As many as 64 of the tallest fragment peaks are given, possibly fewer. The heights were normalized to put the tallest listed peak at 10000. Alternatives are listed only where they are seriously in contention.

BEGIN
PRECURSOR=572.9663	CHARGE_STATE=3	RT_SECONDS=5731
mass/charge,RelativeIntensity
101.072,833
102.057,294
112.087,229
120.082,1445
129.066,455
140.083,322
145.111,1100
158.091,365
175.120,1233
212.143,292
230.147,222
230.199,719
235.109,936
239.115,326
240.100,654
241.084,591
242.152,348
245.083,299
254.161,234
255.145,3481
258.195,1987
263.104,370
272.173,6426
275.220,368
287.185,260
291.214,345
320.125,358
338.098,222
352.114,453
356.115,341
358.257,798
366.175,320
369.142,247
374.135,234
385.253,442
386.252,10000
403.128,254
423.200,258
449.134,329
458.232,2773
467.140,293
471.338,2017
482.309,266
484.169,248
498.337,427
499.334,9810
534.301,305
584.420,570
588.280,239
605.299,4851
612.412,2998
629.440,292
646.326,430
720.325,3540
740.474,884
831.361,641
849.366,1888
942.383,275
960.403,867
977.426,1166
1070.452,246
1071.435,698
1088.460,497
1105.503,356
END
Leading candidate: (itraq4)-LQIIQQEDFGEPR
Conf.: 99%
Modifications: an iTRAQ 4-plex tag on the N-terminus
Formula: C73[13C]3H121N20[15N]O24
Precursor mass error: -11.3 ppm
Explained intensity: 80%
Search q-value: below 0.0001
Protein match: Large ribosomal subunit protein uL4 (rplD, B5ELY0)
Position in protein: 122-134
Organism: Acidithiobacillus ferrooxidans
Order taken from the database: G10-E11
Explained peaks: 112.087 = imm(R-NH3) | 120.082 = imm(F) | 158.091 = y(1)-NH3 | 175.120 = y(1) | 230.199 = a(1) | 254.161 = y(2)-H2O | 255.145 = y(2)-NH3 | 258.195 = b(1) | 272.173 = y(2) | 320.125 = internal DFG | 358.257 = a(2) | 386.252 = b(2) | 458.232 = y(4) | 471.338 = a(3) | 482.309 = b(3)-NH3 | 499.334 = b(3) | 584.420 = a(4) | 588.280 = y(5)-NH3 | 605.299 = y(5) | 612.412 = b(4) | 720.325 = y(6) | 740.474 = b(5) | 831.361 = y(7)-H2O | 849.366 = y(7) | 960.403 = y(8)-NH3 | 977.426 = y(8) | 1088.460 = y(9)-NH3

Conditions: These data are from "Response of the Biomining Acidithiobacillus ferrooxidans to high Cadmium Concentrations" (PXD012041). The sample material stems from Acidithiobacillus ferrooxidans ATCC 53993. Sample details: strain: ATCC 53993; material: cells; itraq mix: control (114), adapted to 100 mM CdSO4 (115), 60 min shock in 75 mM CdSO4 (116). Proteins were digested with trypsin. The instrument used was TripleTOF 5600.